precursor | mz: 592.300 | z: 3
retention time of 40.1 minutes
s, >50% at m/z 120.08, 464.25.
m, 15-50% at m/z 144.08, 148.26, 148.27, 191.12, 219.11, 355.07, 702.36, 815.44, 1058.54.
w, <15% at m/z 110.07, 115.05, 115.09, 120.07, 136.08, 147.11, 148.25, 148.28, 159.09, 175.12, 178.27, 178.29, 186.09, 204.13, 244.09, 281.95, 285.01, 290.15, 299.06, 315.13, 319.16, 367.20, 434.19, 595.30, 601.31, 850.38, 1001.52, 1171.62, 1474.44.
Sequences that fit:
* FAAAGGELGWLTHPYGK - confident, 99%
Calculated mass: 1773.8839 Da; Matched intensity: 64%; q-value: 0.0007; Organism: Homo sapiens; Neutral mass: 1773.878 Da; Residues the ladder does not order: F1-A2, A4-E7
Annotation:
147.11 y1
204.13 y2
367.20 y3
464.25 y4
601.31 y5
702.36 y6
815.44 y7
1001.52 y8
1058.54 y9
1171.62 y10
219.11 b2
290.15 b3
191.12 a2
115.05 internal-GG
186.09 internal-AGG
315.13 internal-AGGE
110.07 H immonium
120.08 F immonium
136.08 Y immonium
159.09 W immonium

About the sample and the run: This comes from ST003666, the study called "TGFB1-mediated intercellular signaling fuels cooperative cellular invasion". The sample comes from Homo sapiens. The study asks how leader and follower cell subpopulations, isolated from a collectively invading cancer cell population by image-guided selection (SaGA), communicate during cooperative invasion. Conditioned media from the two subpopulations were compared by label-free proteomics to define differences in their secreted proteins. Enzymatic digestion was performed using trypsin. Fragment spectra were generated by HCD and measured on Thermo Orbitrap Fusion Lumos Tribrid.